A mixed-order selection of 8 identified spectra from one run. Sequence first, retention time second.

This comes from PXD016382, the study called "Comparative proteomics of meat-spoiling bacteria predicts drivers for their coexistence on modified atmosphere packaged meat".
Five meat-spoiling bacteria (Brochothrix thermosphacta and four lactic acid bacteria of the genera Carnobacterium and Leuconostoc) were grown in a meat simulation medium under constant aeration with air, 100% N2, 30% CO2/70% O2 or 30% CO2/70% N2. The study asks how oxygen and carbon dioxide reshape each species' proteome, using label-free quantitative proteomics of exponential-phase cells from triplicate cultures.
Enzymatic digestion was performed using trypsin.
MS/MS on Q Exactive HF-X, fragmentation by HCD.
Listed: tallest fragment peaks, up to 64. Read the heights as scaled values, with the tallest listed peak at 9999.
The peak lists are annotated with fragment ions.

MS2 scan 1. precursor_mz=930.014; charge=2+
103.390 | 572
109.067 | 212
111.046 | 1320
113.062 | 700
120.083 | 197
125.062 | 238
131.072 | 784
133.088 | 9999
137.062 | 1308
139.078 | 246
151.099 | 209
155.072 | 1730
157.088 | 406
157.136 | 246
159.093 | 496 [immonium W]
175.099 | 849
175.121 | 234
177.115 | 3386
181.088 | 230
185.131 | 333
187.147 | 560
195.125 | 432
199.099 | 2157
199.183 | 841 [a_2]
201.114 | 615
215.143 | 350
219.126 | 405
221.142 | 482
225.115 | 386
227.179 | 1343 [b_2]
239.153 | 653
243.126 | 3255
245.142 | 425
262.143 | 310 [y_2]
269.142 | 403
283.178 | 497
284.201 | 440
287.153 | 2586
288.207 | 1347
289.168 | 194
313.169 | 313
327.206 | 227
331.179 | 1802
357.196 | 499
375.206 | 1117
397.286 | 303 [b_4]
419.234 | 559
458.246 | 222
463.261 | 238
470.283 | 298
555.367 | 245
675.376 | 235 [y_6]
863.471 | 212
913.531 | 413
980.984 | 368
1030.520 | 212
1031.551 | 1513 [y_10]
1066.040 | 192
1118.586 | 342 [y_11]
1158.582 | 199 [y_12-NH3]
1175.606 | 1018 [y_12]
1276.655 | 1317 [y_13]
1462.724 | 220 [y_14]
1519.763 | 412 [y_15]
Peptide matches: {"LIIGWTGSPASTSNLVDK": 0.99}
RT: 54.6 min

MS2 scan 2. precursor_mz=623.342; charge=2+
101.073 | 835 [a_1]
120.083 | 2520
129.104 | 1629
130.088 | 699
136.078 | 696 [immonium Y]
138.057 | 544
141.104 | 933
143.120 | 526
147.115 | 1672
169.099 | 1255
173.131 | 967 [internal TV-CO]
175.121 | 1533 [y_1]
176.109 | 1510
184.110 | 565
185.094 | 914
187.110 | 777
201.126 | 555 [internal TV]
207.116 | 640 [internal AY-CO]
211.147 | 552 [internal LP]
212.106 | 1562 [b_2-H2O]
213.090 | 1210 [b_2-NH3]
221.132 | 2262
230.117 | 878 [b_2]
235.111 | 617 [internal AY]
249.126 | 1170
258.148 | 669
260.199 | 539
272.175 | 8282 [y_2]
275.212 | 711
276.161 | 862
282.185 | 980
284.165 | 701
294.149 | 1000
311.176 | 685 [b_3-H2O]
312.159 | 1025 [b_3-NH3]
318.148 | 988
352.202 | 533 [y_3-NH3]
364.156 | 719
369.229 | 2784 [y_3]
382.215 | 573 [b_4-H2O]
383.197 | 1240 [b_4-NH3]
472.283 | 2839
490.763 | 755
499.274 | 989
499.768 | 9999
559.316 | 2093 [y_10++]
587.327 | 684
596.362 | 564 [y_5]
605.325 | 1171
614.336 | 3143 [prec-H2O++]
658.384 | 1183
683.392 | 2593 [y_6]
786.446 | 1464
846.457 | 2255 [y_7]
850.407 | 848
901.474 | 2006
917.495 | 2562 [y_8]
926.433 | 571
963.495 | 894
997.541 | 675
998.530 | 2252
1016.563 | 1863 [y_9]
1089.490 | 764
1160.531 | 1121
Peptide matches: {"QTVAYSNLPPR": 0.99}
RT: 37.5 min

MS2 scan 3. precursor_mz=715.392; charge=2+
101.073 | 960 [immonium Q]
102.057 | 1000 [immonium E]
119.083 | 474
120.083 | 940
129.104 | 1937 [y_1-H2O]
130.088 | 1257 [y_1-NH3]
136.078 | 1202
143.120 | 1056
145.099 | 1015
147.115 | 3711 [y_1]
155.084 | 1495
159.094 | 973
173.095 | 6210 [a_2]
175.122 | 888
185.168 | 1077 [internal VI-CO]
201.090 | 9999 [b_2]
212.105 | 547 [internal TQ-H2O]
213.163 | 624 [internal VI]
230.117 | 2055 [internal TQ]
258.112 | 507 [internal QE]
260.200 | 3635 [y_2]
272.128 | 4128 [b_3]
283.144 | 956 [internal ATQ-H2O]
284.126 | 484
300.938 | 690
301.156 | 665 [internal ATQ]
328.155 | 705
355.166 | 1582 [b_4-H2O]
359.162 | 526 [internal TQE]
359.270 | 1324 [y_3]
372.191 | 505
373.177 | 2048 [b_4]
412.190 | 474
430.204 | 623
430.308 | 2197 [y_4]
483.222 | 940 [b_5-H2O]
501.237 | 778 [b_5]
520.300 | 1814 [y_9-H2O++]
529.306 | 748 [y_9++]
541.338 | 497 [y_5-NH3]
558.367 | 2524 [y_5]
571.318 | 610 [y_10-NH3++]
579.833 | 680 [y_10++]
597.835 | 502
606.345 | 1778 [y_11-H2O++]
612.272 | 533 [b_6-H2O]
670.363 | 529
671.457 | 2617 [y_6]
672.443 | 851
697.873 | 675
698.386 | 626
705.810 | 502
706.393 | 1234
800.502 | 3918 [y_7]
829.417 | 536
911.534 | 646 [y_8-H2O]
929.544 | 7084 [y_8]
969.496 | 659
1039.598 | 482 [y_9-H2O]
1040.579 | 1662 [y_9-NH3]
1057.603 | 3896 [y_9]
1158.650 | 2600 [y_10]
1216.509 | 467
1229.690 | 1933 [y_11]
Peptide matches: {"AEATQEEIQAVIK": 0.99}
RT: 45.3 min

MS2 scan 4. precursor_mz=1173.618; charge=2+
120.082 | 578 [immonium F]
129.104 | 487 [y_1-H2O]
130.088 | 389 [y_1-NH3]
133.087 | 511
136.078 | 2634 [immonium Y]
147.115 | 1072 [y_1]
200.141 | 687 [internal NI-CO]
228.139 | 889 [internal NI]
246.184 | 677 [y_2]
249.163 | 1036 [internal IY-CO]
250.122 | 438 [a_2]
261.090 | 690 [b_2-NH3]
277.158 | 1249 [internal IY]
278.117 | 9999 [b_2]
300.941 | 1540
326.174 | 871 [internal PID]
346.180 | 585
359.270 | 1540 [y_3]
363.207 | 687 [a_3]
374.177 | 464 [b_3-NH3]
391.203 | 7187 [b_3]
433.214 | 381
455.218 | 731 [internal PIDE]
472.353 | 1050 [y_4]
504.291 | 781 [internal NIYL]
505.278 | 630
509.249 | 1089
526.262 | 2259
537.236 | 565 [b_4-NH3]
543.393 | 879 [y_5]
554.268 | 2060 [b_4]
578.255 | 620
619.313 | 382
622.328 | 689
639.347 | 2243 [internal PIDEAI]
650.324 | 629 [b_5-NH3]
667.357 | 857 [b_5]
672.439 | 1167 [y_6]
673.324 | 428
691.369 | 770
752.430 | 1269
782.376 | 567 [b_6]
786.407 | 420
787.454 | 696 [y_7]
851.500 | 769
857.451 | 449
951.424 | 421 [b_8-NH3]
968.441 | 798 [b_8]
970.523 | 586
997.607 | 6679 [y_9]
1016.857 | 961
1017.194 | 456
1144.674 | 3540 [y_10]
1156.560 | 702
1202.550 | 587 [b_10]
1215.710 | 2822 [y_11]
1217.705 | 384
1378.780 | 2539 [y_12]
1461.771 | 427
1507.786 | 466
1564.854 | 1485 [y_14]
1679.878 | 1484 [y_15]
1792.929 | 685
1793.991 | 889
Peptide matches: {"YNIYLDGEYAFPIDEAILVK": 0.99}
RT: 64.7 min

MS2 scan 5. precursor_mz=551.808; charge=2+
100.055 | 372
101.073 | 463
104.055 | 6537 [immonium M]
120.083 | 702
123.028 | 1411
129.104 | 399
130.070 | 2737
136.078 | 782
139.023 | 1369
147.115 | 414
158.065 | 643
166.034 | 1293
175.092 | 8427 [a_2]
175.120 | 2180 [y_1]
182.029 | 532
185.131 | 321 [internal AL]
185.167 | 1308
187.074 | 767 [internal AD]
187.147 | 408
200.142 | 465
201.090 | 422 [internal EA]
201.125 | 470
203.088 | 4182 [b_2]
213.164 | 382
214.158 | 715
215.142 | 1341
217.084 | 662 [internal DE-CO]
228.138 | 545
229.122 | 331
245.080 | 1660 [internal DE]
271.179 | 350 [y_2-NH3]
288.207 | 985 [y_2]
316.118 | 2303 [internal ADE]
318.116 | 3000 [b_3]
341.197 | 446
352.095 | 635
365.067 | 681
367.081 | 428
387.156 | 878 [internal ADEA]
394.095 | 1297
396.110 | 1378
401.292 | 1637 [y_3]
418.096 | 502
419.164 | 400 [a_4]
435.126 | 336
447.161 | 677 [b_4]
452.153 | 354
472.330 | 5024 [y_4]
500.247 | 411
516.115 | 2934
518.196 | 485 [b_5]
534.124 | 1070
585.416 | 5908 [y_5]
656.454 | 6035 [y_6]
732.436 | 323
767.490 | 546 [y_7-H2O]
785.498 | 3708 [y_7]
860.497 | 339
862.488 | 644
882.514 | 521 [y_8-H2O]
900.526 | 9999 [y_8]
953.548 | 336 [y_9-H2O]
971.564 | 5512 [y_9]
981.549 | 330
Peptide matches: {"MADEALALLR": 0.99}
RT: 53.9 min

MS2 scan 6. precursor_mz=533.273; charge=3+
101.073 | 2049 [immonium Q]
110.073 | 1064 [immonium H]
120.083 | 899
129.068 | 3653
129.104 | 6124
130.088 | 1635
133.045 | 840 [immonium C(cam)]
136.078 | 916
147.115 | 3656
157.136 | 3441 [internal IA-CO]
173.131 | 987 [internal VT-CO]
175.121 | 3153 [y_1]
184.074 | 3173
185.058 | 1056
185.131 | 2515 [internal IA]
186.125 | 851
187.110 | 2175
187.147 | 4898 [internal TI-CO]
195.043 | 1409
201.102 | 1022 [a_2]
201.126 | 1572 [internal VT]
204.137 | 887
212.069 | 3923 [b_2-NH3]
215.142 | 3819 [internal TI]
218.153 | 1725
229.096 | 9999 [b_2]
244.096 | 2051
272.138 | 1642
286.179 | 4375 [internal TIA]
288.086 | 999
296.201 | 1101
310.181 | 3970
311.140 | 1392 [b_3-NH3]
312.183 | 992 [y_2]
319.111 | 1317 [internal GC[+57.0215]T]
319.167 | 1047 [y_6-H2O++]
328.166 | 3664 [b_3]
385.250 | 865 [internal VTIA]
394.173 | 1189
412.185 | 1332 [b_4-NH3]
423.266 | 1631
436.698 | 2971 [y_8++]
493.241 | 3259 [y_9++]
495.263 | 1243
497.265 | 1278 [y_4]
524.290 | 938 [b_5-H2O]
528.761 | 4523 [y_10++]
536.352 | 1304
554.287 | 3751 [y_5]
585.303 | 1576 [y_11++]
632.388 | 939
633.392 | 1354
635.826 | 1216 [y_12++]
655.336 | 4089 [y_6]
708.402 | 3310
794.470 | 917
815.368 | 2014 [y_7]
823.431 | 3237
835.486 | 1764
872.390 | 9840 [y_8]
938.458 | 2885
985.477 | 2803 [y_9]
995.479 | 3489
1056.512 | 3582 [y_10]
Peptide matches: {"NNVTIAIGC[+57.0215]TGGQHR": 0.99}
RT: 36.1 min

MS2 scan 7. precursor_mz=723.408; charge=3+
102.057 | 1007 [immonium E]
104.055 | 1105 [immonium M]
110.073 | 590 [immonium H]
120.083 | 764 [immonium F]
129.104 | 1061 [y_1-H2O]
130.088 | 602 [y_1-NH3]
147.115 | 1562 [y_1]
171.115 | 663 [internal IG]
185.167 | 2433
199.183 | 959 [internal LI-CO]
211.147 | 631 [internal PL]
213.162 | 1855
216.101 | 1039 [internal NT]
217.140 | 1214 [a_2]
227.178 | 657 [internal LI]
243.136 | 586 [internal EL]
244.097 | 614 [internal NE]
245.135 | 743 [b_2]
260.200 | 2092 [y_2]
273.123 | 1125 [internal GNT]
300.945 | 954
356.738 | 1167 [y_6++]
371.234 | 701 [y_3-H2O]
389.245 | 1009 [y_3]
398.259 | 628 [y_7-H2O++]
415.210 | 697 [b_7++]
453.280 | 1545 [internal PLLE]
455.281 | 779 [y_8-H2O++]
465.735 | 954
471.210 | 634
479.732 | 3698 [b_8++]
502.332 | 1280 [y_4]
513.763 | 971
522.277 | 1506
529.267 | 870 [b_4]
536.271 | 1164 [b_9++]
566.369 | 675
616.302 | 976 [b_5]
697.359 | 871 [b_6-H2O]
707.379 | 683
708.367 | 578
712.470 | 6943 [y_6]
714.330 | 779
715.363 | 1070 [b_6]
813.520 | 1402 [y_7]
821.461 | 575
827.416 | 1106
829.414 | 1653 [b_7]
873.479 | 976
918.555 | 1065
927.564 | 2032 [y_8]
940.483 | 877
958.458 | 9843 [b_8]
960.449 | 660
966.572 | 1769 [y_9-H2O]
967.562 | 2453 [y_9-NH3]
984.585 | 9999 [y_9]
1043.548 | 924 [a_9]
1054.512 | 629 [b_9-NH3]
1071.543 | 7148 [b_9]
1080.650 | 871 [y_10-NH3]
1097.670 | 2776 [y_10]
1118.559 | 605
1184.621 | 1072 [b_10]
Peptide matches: {"MLFHSVNELIGNTPLLEIK": 0.99}
RT: 61.6 min

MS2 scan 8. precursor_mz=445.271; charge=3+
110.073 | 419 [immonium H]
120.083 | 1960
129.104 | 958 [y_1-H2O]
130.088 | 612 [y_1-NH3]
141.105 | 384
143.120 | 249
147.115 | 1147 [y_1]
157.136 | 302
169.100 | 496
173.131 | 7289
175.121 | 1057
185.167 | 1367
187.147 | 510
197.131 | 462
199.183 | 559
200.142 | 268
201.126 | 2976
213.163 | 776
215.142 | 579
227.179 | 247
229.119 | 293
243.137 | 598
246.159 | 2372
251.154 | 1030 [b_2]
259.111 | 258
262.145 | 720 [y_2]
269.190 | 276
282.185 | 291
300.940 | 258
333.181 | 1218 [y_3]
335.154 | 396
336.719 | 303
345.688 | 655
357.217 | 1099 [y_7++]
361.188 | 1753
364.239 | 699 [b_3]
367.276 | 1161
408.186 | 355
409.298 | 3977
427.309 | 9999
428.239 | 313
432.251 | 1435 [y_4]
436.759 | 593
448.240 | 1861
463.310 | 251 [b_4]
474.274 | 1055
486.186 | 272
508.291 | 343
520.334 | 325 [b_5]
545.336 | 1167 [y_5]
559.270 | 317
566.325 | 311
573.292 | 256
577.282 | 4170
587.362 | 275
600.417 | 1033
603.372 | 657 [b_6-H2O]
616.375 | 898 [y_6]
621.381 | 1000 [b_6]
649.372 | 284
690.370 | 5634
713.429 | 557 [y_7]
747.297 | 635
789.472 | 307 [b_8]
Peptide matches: {"IHLVGTPAIVADK": 0.99}
RT: 44.3 min